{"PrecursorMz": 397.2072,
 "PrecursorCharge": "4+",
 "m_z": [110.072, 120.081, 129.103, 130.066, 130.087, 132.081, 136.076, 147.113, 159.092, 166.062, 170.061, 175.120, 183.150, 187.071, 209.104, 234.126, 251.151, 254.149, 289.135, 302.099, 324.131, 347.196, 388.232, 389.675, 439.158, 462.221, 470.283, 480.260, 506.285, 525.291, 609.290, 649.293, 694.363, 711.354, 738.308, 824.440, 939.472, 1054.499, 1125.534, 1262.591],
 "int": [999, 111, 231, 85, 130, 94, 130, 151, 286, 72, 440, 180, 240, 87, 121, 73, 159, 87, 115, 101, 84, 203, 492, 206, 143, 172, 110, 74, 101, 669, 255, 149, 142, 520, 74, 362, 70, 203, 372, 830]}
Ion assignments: y1 +R (175.12), y4 +GGV (388.23), y5 +H (525.29), y7 +GE (711.35), y8 +L (824.44), y9 +D (939.47), y10 +D (1054.50), y11 +A (1125.53), y12 +H (1262.59), a2 (183.15), AD internal (187.07), HA internal (209.10), LH internal (251.15), ADD internal (302.10), HAD internal (324.13), HADD internal (439.16), PLHADD internal (649.29), immonium H (110.07)
Peptide candidates: {"LPLHADDLGEHGGVR": "high, 99%"}
Chemical formula: C68H108N22O22
Bond coverage: 9 of 14
Species: Streptomyces rimosus

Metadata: In terms of species, the sample is from Streptomyces rimosus subsp. rimosus. Sample conditions: material: cells. Proteins were cut into peptides with trypsin. MS/MS acquired on Q Exactive HF. Charge deconvolution was applied to those fragments whose charge was readable.